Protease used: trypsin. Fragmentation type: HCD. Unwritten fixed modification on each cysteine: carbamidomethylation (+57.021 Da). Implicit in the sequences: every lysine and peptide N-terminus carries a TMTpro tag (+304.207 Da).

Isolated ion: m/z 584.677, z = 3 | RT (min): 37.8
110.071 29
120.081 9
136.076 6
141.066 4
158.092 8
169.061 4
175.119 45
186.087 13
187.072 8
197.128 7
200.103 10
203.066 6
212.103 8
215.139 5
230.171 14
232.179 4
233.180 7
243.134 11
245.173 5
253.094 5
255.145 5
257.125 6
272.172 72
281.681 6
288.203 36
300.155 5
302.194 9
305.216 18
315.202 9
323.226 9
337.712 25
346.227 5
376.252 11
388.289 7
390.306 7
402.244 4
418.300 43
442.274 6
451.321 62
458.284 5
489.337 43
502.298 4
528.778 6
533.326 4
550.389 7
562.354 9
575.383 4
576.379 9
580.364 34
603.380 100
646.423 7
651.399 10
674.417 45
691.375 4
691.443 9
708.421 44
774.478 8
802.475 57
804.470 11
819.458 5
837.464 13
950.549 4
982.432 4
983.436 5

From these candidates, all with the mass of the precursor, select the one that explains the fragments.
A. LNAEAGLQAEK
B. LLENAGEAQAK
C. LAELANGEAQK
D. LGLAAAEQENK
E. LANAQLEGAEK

Option: E; peptide: LANAQLEGAEK. Count the b and y ions that match: 5 for A, 3 for B, 3 for C, 2 for D and 11 for E.

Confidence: secure
Fragment assignments: [(451.321, "y1"), (580.364, "y2"), (651.399, "y3"), (708.421, "y4"), (837.464, "y5"), (950.549, "y6"), (418.300, "b1"), (489.337, "b2"), (603.380, "b3"), (674.417, "b4"), (802.475, "b5"), (562.354, "y2-18"), (281.681, "y2-18^2"), (819.458, "y5-18"), (390.306, "a1"), (575.383, "a3"), (646.423, "a4"), (774.478, "a5"), (158.092, "AN-28 internal"), (169.061, "EG-18 internal"), (186.087, "AN internal"), (187.072, "EG internal"), (200.103, "AQ internal"), (215.139, "LE-28 internal"), (243.134, "LE internal"), (257.125, "ANA internal"), (300.155, "LEG internal"), (305.216, "intact tag")]